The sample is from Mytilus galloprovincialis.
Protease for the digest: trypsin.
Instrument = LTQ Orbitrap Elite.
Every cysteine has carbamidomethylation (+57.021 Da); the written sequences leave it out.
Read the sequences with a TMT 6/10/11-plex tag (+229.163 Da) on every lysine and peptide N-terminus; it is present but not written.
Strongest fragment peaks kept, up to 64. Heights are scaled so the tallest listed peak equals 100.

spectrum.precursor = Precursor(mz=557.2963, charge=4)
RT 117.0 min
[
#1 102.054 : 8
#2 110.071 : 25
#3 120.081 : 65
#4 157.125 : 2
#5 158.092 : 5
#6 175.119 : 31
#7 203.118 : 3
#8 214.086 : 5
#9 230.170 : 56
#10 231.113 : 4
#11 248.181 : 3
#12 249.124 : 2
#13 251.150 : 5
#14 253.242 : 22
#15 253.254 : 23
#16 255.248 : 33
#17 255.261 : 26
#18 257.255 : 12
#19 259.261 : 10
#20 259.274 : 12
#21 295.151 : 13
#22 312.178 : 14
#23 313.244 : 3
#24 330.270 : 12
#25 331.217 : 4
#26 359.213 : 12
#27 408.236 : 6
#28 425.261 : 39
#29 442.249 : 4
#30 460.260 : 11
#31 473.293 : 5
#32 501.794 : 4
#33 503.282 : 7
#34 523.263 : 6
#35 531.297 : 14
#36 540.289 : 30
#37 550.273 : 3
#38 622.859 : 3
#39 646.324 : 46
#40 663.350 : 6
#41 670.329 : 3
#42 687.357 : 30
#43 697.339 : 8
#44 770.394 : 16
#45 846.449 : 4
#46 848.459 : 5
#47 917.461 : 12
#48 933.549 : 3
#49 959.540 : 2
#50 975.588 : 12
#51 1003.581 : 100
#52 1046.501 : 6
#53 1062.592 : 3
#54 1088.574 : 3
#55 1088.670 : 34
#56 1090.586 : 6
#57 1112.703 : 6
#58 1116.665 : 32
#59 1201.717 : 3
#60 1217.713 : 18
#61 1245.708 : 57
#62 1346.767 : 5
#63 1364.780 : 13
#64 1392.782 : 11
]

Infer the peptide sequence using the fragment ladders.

The precursor appears at m/z 557.2963 with charge 4+; its neutral mass is 2225.156 Da.

For the y series, read from the C-terminus and start from water plus a proton (19.018):
y1 175.119: +156.101 = R
y2 312.178: +137.059 = H
y3 425.261: +113.083 = L/I
y4 540.289: +115.028 = D
y5 687.357: +147.068 = F
Difference between MH+ and the last y ion: 1538.81 = an unresolved gap

Stepping through the b ions from the N-terminus, beginning from a proton (1.007):
b1 359.213: +358.206 = E with the terminal +229.16
b2 460.260: +101.047 = T
b3 531.297: +71.037 = A
b4 646.324: +115.027 = D
b5 1003.581: +357.257 = K(+229.16)
b6 1116.665: +113.084 = L/I
b7 1245.708: +129.043 = E
b8 1392.782: +147.074 = F

The complement of y 687.357 lies 147.03 from b 1392.782: M(+15.99)

For the matched peptide, ETADKIEFM(ox)FDLHR, the calculated mass is 2225.156 Da. Telling L from I takes more than these masses.

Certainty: 99%
What each peak is:
102.054: Imm-E
110.071: Imm-H
120.081: Imm-F
158.092: y1-NH3
175.119: y1
230.170: cleaved tag
251.150: int. LH
295.151: y2-NH3
312.178: y2
331.217: a1
359.213: b1
408.236: y3-NH3
425.261: y3
442.249: b2-H2O
460.260: b2
473.293: int. DK
523.263: y4-NH3
531.297: b3
540.289: y4
646.324: b4
670.329: y5-NH3
687.357: y5
770.394: y6-CH4SO
917.461: y7-CH4SO
975.588: a5
1003.581: b5
1046.501: y8-CH4SO
1088.670: a6
1116.665: b6
1217.713: a7
1245.708: b7
1364.780: a8
1392.782: b8